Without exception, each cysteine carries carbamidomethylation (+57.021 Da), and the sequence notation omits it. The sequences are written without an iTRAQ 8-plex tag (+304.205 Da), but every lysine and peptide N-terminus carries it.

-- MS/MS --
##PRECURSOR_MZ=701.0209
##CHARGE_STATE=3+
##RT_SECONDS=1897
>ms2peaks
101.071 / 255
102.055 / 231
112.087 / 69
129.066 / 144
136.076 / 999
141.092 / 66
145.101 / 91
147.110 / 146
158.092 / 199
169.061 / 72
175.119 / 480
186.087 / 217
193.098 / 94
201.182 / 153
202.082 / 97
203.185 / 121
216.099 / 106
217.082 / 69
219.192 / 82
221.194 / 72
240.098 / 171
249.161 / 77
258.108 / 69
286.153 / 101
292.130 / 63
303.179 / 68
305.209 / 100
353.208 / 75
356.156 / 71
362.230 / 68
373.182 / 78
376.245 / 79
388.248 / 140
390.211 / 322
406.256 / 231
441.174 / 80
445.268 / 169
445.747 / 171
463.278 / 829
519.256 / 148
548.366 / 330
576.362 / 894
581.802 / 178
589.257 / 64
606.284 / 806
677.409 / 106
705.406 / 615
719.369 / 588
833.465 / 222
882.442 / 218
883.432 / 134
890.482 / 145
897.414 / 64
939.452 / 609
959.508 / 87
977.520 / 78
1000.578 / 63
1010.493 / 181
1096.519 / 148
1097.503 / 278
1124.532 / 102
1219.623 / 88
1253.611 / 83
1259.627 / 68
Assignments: 101.071 is Q immonium, 102.055 is E immonium, 112.087 is R-17 immonium, 129.066 is int AG, 136.076 is Y immonium, 158.092 is y1-17, 175.119 is y1, 186.087 is int QG, 202.082 is int SN, 216.099 is int SQ, 217.082 is int SE, 240.098 is int EQ-18, 258.108 is int EQ, 286.153 is y2-17, 292.130 is int AGY, 303.179 is y2, 373.182 is y3-17, 390.211 is y3, 406.256 is b1, 445.268 is b2-18, 463.278 is b2, 519.256 is y4, 548.366 is a3, 576.362 is b3, 589.257 is y5-17, 606.284 is y5, 677.409 is a4, 705.406 is b4, 719.369 is y6, 833.465 is b5, 882.442 is y7, 890.482 is b6, 939.452 is y8, 959.508 is b7-18, 977.520 is b7, 1010.493 is y9, 1124.532 is y10, 1219.623 is b10
Peptide: TGIEQGSNAGYLSESQR [confident]
Modified residues: only the fixed ones
Matched intensity: 79%
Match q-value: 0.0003
Measured neutral mass: 2100.041 Da
Residues whose order the peaks leave open: none

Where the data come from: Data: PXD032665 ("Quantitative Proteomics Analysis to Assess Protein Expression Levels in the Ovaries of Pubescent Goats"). Derived from Capra hircus. Sample details: strain: Anhui white goat; material: ovary; itraq mix: prepubertal and pubertal ovaries. Digestion: trypsin. Run on Q Exactive HF.